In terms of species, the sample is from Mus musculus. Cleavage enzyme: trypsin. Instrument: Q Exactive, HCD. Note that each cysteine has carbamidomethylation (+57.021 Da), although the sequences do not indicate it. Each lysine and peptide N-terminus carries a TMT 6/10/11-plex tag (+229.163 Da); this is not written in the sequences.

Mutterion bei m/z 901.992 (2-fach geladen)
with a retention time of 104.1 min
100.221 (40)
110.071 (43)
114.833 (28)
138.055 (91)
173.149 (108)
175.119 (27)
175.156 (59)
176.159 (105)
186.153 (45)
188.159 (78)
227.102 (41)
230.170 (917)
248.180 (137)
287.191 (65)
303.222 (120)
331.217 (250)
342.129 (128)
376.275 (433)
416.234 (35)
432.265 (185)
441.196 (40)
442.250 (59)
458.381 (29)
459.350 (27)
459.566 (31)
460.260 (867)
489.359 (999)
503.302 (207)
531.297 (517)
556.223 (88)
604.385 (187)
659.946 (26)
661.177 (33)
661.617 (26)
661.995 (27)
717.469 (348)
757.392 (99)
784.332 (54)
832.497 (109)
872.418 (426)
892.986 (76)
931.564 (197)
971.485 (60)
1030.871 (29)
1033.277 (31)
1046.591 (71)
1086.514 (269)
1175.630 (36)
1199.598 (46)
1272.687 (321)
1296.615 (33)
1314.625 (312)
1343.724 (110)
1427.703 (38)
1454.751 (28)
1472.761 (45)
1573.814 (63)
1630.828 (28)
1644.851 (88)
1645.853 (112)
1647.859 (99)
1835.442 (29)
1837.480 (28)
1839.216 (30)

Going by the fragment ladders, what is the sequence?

The precursor is at m/z 901.992, its charge is 2+, and its neutral mass is 1801.969 Da.

y series, C-terminal residue first, counted from water plus a proton (19.018):
y1 376.275: +357.257 = K(+229.16)
y2 489.359: +113.084 = L/I
y3 604.385: +115.026 = D
y4 717.469: +113.084 = L/I
y5 832.497: +115.028 = D
y6 931.564: +99.067 = V
y7 1046.591: +115.027 = D
y8 1175.630: +129.039 = E
y9 1272.687: +97.057 = P
y10 1343.724: +71.037 = A
y11 1472.761: +129.037 = E
From the last y ion to the intact peptide (MH+): 330.22 = T with the terminal +229.16

In the b series, reading runs from the N-terminus and begins at a proton (1.007):
b1 331.217: +330.210 = T with the terminal +229.16
b2 460.260: +129.043 = E
b3 531.297: +71.037 = A
b5 757.392: +226.095 = a gap that may be E + P (this step gives no order)
b6 872.418: +115.026 = D
b7 971.485: +99.067 = V
b8 1086.514: +115.029 = D
b9 1199.598: +113.084 = L/I
b10 1314.625: +115.027 = D
b11 1427.703: +113.078 = L/I
Step from the last b ion to MH+ less water: 357.26 = K(+229.16)

We match the spectrum to TEAPEDVDLDLK, calculated mass 1801.972 Da. Note that the steps do not separate L from I.

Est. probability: 99%
Peaks accounted for: 227.102: int(PE); 230.170: tag ion; 303.222: a1; 331.217: b1; 342.129: int(PED); 376.275: y1; 432.265: a2; 441.196: int(PEDV); 442.250: b2-H2O; 460.260: b2; 489.359: y2; 503.302: a3; 531.297: b3; 556.223: int(PEDVD); 604.385: y3; 717.469: y4; 757.392: b5; 832.497: y5; 872.418: b6; 892.986: precursor-H2O²⁺; 931.564: y6; 971.485: b7; 1046.591: y7; 1086.514: b8; 1175.630: y8; 1199.598: b9; 1272.687: y9; 1296.615: b10-H2O; 1314.625: b10; 1343.724: y10; 1427.703: b11; 1454.751: y11-H2O; 1472.761: y11